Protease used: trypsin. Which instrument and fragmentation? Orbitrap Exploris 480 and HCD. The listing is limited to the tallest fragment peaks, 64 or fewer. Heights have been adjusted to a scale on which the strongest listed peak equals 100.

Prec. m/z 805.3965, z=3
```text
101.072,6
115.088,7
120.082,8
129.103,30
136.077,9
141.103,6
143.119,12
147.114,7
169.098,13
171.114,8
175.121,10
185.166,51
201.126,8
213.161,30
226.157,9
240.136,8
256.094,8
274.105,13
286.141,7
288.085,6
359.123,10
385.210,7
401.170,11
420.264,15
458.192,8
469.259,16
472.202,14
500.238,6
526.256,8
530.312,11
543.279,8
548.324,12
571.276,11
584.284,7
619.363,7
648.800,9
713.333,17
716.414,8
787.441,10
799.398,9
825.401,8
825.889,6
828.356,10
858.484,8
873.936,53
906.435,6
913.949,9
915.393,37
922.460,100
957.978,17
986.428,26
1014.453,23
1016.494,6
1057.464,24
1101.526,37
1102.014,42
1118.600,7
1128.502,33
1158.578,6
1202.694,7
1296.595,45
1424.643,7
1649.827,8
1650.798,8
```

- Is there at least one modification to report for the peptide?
  None to report.

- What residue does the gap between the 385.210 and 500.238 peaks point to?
  gap=115.028; residue=aspartate (D); residue mass=115.027

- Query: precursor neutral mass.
  M = (m/z − 1.00728) × 3 = 2413.168 Da.

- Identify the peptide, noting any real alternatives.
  {"VLGDDAPPPKQPAAAASDEDFFR": 0.99}

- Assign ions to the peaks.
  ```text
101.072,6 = Imm-Q
115.088,7 = ?
120.082,8 = Imm-F
129.103,30 = ?
136.077,9 = ?
141.103,6 = internal AP-CO
143.119,12 = internal LG-CO
147.114,7 = ?
169.098,13 = internal AP
171.114,8 = internal LG
175.121,10 = y1
185.166,51 = a2
201.126,8 = ?
213.161,30 = b2
226.157,9 = internal PK
240.136,8 = internal PAA
256.094,8 = internal ASD-H2O
274.105,13 = internal ASD
286.141,7 = internal LGD
288.085,6 = internal GDD
359.123,10 = internal GDDA
385.210,7 = b4
401.170,11 = internal LGDD
420.264,15 = internal PPPK
458.192,8 = y7 2+
469.259,16 = y3
472.202,14 = ?
500.238,6 = b5
526.256,8 = ?
530.312,11 = ?
543.279,8 = a6
548.324,12 = internal PPPKQ
571.276,11 = b6
584.284,7 = y4
619.363,7 = internal PPKQPA
648.800,9 = y12 2+
713.333,17 = y5
716.414,8 = ?
787.441,10 = ?
799.398,9 = parent-H2O 3+
825.401,8 = y15 2+
825.889,6 = ?
828.356,10 = y6
858.484,8 = ?
873.936,53 = y16 2+
906.435,6 = ?
913.949,9 = y17-NH3 2+
915.393,37 = y7
922.460,100 = y17 2+
957.978,17 = y18 2+
986.428,26 = y8
1014.453,23 = ?
1016.494,6 = ?
1057.464,24 = y9
1101.526,37 = y21 2+
1102.014,42 = ?
1118.600,7 = b11
1128.502,33 = y10
1158.578,6 = ?
1202.694,7 = ?
1296.595,45 = y12
1424.643,7 = y13
1649.827,8 = ?
1650.798,8 = ?
```